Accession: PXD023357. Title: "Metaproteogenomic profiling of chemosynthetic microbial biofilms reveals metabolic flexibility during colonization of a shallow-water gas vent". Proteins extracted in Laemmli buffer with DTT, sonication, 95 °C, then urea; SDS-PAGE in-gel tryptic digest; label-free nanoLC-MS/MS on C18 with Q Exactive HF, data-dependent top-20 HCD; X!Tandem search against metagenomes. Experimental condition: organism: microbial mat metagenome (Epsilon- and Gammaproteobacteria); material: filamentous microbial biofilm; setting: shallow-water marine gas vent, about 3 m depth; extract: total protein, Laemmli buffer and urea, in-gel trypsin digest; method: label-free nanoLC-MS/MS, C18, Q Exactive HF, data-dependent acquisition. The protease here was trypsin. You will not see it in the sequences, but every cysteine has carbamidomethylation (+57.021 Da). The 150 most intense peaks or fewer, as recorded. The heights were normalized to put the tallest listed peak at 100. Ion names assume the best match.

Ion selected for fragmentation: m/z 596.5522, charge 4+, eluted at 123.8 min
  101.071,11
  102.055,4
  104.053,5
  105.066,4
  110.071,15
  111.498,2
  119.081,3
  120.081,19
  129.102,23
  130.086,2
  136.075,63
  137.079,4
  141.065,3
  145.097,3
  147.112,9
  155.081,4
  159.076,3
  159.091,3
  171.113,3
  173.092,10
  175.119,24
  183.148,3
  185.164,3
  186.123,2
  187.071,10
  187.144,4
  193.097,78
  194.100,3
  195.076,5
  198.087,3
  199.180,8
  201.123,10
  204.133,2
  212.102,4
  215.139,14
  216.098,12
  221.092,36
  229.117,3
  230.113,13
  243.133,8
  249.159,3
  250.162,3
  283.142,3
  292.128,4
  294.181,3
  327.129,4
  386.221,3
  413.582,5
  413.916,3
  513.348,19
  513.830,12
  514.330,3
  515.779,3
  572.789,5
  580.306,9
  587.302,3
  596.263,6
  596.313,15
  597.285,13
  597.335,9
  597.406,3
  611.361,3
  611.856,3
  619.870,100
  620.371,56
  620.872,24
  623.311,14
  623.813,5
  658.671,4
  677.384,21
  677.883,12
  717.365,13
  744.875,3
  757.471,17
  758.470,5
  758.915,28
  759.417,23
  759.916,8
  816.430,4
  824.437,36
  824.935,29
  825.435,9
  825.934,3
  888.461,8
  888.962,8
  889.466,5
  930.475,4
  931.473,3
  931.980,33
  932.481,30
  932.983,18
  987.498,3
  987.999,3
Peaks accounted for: y1 +R 175.12 | y4 +PLK 513.35 | y6 +PF 757.47 | y8 2+ +RI 513.83 | y10 2+ +PD 619.87 | y10 3+ 413.58 | y11 2+ +D 677.38 | y12 2+ +Y 758.92 | y13 2+ +M 824.44 | y14 2+ +Q 888.46 | y15 2+ +S 931.98 | b2 +GY 221.09 | b3 +A 292.13 | y10-NH3 2+ 611.36 | y16-NH3 2+ 987.50 | a2 193.10 | internal AT-CO 145.10 | internal AT-H2O 155.08 | internal AT 173.09 | internal QS-H2O 198.09 | internal TQ-H2O 212.10 | internal QS 216.10 | internal TQ 230.11 | Imm-Q 101.07 | Imm-M 104.05 | Imm-F 120.08 | Imm-Y 136.08 | Imm-Y iso1 137.08 | a2 iso1 194.10 | y10 3+ iso1 413.92 | y8 2+ iso1 514.33 | y10 2+ iso1 620.37 | y10 2+ iso2 620.87 | y11 2+ iso1 677.88 | y6 iso1 758.47 | y12 2+ iso1 759.42 | y12 2+ iso2 759.92 | y13 2+ iso1 824.94 | y13 2+ iso2 825.44 | y13 2+ iso3 825.93 | y14 2+ iso1 888.96 | y14 2+ iso2 889.47 | y15 2+ iso1 932.48 | y15 2+ iso2 932.98 | y16-NH3 2+ iso1 988.00
Candidate: GYATQSQMYDPDRIPFPLKR
Est. probability: 0.99
PTMs: none; Chemical formula: C107H163N29O31S; Theoretical neutral mass: 2382.1791 Da; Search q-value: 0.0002; Measured neutral mass: 2382.180 Da; Residues whose order the peaks leave open: G1-Y2, T4-Q5, P11-D12, R13-I14, P15-F16, P17-K19